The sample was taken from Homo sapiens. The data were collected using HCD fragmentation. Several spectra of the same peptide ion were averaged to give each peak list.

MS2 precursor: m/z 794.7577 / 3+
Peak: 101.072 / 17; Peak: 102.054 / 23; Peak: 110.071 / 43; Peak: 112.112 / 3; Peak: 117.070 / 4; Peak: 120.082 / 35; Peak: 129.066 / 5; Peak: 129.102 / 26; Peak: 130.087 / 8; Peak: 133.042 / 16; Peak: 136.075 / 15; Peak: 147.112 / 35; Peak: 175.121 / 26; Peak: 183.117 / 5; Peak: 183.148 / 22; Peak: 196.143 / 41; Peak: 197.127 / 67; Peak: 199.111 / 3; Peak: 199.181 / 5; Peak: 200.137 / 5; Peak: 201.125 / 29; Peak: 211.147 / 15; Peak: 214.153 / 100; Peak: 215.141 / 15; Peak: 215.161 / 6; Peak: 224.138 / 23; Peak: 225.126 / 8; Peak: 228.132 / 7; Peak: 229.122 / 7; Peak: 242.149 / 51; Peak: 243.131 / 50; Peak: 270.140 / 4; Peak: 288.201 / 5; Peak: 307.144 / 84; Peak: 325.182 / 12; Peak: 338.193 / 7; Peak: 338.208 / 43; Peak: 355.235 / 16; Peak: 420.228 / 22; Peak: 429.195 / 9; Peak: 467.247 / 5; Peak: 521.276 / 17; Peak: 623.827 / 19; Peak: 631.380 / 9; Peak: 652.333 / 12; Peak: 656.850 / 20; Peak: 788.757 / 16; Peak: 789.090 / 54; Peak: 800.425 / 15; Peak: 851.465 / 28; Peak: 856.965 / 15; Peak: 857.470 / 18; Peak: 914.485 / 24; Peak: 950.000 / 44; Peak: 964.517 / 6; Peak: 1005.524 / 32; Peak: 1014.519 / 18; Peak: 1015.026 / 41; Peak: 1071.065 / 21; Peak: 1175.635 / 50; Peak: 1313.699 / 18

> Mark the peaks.
a2 214.153 | y2 307.144 | internal LT-H2O 197.127 | parent-NH3³⁺ 789.090 | b2 242.149 | internal LE 243.131 | y10 1175.635 | y17²⁺ 950.000 | b3-NH3 338.208 | imm. H 110.071 | y18²⁺ isotope 1015.026 | y1 147.112 | y8 1005.524 | internal IS 201.125 | y1-H2O 129.102 | y16²⁺ 914.485 | imm. E 102.054 | b2-H2O 224.138 | y3 420.228 | y19²⁺ 1071.065 | y11²⁺ 656.850 | b12-H2O²⁺ 623.827 | y18²⁺ 1014.519 | y15²⁺ isotope 857.470 | y4 521.276 | a1 101.072 | parent-H2O³⁺ 788.757 | b3 355.235 | imm. C(cam) 133.042 | y15²⁺ 856.965 | internal LT 215.141 | y14²⁺ 800.425 | b6-H2O 652.333 | internal LEAD 429.195 | y1-NH3 130.087 | b2-NH3 225.126 | internal DI 229.122 | a2 isotope 215.161 | b4-NH3 467.247 | internal IS-H2O 183.117

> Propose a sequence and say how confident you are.
  QLLEADISSLHGILEELTLC(cam)K | 99%